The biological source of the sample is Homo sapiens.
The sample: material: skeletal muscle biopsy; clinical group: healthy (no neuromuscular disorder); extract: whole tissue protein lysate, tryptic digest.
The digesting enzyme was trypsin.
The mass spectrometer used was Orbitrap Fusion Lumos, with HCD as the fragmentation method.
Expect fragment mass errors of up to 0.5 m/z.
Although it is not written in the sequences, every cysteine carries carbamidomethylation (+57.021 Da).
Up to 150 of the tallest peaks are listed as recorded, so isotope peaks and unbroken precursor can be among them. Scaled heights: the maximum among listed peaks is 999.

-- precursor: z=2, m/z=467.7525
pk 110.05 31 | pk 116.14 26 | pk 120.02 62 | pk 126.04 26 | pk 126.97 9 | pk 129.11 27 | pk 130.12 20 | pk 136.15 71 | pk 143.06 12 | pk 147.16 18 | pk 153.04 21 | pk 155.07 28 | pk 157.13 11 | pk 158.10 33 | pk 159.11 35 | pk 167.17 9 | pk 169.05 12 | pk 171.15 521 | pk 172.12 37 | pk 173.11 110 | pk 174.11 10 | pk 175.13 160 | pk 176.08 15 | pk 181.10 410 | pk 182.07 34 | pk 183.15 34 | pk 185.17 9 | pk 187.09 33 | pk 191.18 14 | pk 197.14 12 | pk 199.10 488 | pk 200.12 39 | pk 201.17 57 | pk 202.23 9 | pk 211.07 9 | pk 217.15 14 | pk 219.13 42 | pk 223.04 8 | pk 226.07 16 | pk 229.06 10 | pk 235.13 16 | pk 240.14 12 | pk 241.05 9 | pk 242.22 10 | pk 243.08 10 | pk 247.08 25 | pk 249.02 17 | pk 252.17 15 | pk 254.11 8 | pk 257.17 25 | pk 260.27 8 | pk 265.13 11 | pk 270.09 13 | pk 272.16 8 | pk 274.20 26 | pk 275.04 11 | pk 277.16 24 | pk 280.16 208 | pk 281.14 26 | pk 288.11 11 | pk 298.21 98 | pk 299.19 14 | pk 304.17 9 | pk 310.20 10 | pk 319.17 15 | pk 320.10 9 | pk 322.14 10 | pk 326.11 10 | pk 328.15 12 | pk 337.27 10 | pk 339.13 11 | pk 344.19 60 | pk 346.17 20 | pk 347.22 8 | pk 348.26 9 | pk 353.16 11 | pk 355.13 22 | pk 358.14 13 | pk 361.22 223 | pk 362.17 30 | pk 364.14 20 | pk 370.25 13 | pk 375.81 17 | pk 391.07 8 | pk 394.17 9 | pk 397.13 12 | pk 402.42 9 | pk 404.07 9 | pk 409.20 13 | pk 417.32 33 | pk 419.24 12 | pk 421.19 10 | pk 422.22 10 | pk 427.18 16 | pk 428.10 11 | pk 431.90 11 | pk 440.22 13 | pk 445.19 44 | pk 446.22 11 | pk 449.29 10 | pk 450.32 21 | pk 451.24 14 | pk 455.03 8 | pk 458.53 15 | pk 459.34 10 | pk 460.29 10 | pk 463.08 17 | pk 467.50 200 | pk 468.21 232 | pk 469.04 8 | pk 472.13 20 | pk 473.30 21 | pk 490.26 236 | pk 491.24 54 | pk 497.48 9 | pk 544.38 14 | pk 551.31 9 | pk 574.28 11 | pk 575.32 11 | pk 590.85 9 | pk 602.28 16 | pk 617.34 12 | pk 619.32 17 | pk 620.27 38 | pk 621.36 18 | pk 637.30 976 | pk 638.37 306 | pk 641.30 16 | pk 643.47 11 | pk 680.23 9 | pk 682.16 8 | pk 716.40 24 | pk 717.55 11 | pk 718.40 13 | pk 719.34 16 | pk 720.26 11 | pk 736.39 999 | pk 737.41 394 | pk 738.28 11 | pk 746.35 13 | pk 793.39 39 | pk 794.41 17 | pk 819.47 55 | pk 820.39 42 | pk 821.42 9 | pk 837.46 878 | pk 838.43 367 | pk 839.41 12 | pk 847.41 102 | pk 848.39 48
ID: PTVFESVR
Match probability: 0.99
Modifications: none
Chemical formula: C42H67N11O13
Mass error: -1.6 ppm
Intensity explained: 72%
Bonds covered: 7 of 7
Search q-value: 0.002
Source protein: Kelch-like protein 40 (KLHL40, Q2TBA0)
Location: 218-225
Measured neutral mass: 933.490 Da
Peak labels:
mz,ion
736.39,y6
637.30,y5
837.46,y7
171.15,a2
199.10,b2
181.10,b2-H2O
737.41,y6 iso1
838.43,y7 iso1
638.37,y5 iso1
490.26,y4
361.22,y3
280.16,b3-H2O
175.13,y1
298.21,b3
120.02,immonium F
344.19,y3-NH3
819.47,y7-H2O
491.24,y4 iso1
445.19,b4
620.27,y5-NH3
158.10,y1-NH3
362.17,y3 iso1
274.20,y2
257.17,y2-NH3
473.30,y4-NH3
621.36,y5-NH3 iso1
446.22,b4 iso1